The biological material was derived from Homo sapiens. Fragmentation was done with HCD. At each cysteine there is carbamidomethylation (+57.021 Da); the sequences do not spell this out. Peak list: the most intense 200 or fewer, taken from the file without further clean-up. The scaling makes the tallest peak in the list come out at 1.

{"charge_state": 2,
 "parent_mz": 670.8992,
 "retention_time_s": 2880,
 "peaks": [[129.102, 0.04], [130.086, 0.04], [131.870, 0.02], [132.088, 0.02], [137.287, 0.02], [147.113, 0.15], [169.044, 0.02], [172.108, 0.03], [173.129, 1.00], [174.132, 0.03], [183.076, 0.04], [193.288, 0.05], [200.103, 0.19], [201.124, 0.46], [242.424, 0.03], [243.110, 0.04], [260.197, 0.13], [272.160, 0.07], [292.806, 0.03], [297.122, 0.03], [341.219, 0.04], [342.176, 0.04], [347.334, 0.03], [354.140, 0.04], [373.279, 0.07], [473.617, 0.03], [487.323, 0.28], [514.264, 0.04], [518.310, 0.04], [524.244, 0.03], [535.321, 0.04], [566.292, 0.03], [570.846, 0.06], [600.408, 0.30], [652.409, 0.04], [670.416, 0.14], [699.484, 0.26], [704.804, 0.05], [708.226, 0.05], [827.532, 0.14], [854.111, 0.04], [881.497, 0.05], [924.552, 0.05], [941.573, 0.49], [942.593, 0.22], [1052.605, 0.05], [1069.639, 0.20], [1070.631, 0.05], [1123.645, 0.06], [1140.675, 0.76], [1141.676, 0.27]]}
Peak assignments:
  129.102 y1-H2O
  130.086 y1-NH3
  147.113 y1
  172.108 int(AQ-CO)
  173.129 a2
  174.132 a2 M+1
  200.103 int(AQ)
  201.124 b2
  243.110 int(QN)
  260.197 y2
  272.160 b3
  341.219 int(QVL)
  342.176 int(NQV)
  373.279 y3
  487.323 y4
  514.264 b5
  535.321 y9++
  570.846 y10++
  600.408 y5
  699.484 y6
  827.532 y7
  924.552 y8-NH3
  941.573 y8
  1052.605 y9-NH3
  1069.639 y9
  1123.645 y10-NH3
  1140.675 y10
  1141.676 y10 M+1
Best candidate: TVAQNQVLNLIK
Estimated probability: 99%
Other possibilities: none in contention
PTMs: none
Calculated mass: 1339.7823 Da
Matched intensity: 83%
Protein: Replication protein A 32 kDa subunit (RPA2, P15927)
Position in protein: 206-217
Protein's organism: Homo sapiens
Order taken from the database: T1-V2